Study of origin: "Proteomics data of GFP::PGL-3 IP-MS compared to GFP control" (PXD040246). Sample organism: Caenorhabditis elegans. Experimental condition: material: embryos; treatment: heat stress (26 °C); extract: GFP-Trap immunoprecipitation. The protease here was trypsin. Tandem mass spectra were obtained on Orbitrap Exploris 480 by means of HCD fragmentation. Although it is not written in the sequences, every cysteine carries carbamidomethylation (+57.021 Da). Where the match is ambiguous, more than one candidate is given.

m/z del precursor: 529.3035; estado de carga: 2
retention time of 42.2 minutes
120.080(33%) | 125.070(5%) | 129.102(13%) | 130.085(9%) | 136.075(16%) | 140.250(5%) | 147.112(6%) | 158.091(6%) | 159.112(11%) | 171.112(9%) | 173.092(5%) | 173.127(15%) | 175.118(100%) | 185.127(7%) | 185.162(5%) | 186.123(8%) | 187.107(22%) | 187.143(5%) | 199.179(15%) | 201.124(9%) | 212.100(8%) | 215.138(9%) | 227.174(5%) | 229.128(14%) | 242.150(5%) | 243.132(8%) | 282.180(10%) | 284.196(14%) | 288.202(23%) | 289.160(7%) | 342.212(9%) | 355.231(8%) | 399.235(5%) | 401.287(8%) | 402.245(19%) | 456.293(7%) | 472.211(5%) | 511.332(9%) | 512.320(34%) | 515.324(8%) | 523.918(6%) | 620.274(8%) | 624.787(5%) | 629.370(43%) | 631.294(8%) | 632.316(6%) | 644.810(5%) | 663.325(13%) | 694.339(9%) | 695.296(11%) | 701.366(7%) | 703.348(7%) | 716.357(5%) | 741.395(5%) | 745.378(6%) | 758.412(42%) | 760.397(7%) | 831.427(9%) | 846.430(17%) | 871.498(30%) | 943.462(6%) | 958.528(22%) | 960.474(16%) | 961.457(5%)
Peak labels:
158.09: y1-NH3
159.11: a2
175.12: y1
187.11: b2
282.18: b3-H2O
289.16: y2
402.25: y3
515.32: y4
629.37: y5
758.41: y6
871.50: y7
958.53: y8
Leading candidate: VSLENIINR
Chance of being right: 0.99
Lower-ranked matches: nothing close
Calculated monoisotopic mass: 1056.5928 Da
Mass error: -0.3 ppm
Intensity explained: 39%
From protein: Retrotransposon protein (CELE_F07B7.2, G5ECF6)
Protein positions: 151-159